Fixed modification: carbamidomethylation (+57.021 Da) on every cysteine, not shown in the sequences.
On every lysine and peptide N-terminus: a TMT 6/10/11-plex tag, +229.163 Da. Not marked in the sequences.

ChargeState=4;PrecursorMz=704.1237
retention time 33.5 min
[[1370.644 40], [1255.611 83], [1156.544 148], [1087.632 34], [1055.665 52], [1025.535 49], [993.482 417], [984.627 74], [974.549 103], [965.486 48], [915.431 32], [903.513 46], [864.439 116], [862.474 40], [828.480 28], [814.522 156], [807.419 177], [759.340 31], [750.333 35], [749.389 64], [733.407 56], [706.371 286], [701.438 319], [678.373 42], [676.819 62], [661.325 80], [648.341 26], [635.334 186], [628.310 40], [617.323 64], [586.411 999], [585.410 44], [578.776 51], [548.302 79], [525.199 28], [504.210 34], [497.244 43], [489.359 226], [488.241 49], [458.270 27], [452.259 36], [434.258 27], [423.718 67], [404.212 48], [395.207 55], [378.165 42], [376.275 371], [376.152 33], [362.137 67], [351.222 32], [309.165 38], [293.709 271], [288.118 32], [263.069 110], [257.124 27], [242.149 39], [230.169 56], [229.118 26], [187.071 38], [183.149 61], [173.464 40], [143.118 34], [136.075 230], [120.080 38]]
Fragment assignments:
- y1 +K, 376.275
- y2 +L, 489.359
- y3 +P, 586.411
- y3^2, 293.709
- y4 +D, 701.438
- y4^2, 351.222
- y5 +L, 814.522
- y7 +GI, 984.627
- y8 +A, 1055.665
- b2 +GF, 434.258
- b3 +N, 548.302
- b4 +S, 635.334
- b5 +A, 706.371
- b6 +T, 807.419
- b7 +G, 864.439
- b8 +E, 993.482
- b9 +Y, 1156.544
- b10 +V, 1255.611
- b11 +D, 1370.644
- b4-H2O, 617.323
- a5, 678.373
- a8, 965.486
- internal GE, 187.071
- internal LD, 229.118
- internal IQ, 242.149
- internal QAG, 257.124
- internal DM(+15.99), 263.069
- internal TGE, 288.118
- internal VDM(+15.99), 362.137
- internal DM(+15.99)I, 376.152
- internal YVD, 378.165
- internal DM(+15.99)IQ, 504.210
- internal YVDM(+15.99), 525.199
- immonium F, 120.080
- immonium Y, 136.075
- cleaved tag, 230.169
ID: GFNSATGEYVDM(+15.99)IQAGILDPLK 0.99
Molecular formula: C120[13C]8H203N27[15N]2O39S
Share of listed intensity explained: 79%
Backbone bonds with an ion: 17 of 21
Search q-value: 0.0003
Protein: Mitochondrial heat shock protein 60-like protein (CTHT_0006080, G0RYB3)
Organism: Chaetomium thermophilum
Precursor neutral mass: 2812.466 Da

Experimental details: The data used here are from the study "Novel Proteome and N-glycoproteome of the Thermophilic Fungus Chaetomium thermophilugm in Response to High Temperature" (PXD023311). The sample derives from Thermochaetoides thermophila. Experimental condition: strain: CGMCC 3.17990; material: mycelium; medium: CCM medium; time: 3 days growth; temperature: 30, 50 and 55 °C mixed in one TMT set; fraction: 7. Digestion of the proteins employed trypsin. Instrument: Q Exactive Plus; fragmentation: HCD.